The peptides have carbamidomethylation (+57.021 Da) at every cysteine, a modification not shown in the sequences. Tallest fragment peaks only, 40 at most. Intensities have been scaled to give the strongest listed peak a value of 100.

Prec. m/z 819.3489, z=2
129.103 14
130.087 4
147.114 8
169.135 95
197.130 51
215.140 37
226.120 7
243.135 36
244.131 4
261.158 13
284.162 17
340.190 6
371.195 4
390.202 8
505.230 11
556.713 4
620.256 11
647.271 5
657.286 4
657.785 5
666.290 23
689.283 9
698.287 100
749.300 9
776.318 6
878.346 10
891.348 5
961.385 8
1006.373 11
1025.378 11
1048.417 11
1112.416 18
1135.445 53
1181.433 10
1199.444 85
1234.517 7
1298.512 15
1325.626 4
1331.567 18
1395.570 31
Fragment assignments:
m/z 147.114: y1 +K
m/z 261.158: y2 +N
m/z 390.202: y3 +E
m/z 505.230: y4 +D
m/z 620.256: y5 +D
m/z 749.300: y6 +E
m/z 878.346: y7 +E
m/z 1025.378: y8 +M(+15.99)
m/z 1112.416: y9 +S
m/z 556.713: y9^2+
m/z 1199.444: y10 +S
m/z 1298.512: y11 +V
m/z 1395.570: y12 +P
m/z 698.287: y12^2+
m/z 243.135: b2 +LE
m/z 340.190: b3 +P
m/z 129.103: y1-H2O
m/z 130.087: y1-NH3
m/z 244.131: y2-NH3
m/z 961.385: y8-CH4SO
m/z 1048.417: y9-CH4SO
m/z 1135.445: y10-CH4SO
m/z 1181.433: y10-H2O
m/z 1234.517: y11-CH4SO
m/z 1331.567: y12-CH4SO
m/z 666.290: y12-CH4SO^2+
m/z 689.283: y12-H2O^2+
m/z 215.140: a2
m/z 169.135: int(PV-CO)
m/z 197.130: int(PV)
m/z 284.162: int(PVS)
m/z 371.195: int(PVSS)
Hits:
1) LEPVSSM(+15.99)EEDDENK [99%]
Modified residues: oxidation on M7 | Elemental formula: C65H104N16O31S | Share of listed intensity explained: 94% | Bonds covered: 12 of 13 | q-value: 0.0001 | Protein: Kinesin-like protein KIF20B isoform X1 (LOC113499871, A0A7E5W7P1) | Precursor neutral mass: 1636.683 Da | Order not shown by the fragments: L1-E2

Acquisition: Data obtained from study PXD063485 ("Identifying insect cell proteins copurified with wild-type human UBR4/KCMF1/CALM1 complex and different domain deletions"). The sample originates from Trichoplusia ni. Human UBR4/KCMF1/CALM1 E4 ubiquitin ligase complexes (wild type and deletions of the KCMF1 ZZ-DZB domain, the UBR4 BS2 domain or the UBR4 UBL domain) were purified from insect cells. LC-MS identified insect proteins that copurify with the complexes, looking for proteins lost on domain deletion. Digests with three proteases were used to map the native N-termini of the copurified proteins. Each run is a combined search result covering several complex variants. Peptides were produced with trypsin as the protease. Instrument: Orbitrap Exploris 480 (fragmentation by HCD).